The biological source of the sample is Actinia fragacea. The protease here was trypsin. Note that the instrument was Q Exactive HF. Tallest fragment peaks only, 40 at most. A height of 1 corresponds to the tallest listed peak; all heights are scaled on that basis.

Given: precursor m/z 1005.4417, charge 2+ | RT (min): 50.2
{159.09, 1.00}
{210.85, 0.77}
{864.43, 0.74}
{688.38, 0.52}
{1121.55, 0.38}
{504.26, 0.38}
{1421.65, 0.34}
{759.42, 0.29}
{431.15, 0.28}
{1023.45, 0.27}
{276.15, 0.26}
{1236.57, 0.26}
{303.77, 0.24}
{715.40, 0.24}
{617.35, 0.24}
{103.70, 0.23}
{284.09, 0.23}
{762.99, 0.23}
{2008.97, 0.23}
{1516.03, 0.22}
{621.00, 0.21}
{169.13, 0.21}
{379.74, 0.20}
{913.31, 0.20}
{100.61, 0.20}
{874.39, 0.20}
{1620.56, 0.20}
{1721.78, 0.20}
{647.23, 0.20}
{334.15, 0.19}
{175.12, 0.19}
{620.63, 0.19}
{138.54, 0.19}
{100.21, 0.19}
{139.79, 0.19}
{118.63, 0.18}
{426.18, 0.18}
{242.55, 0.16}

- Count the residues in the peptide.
  18 residues in total.

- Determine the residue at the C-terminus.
  Lysine, i.e. K.

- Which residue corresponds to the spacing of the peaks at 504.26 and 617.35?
  A residue mass of 113.08, that of leucine or isoleucine (L/I), matches the observed gap of 113.09.

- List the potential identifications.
  DEWGTGQDSM[+15.9949]QAALDLEK 99%

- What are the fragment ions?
  W immonium 159.09, y2 276.15, b3 431.15, y4 504.26, y5 617.35, y6 688.38, y7 759.42, y16-H2O 2+ 874.39, y10 1121.55, y11 1236.57, y13 1421.65

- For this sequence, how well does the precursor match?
  By calculation the m/z is 1005.4415, which means an error of +0.2 ppm.

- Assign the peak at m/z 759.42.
  m/z 759.42 = y7; the last 7 residues (AALDLEK), charge 1+.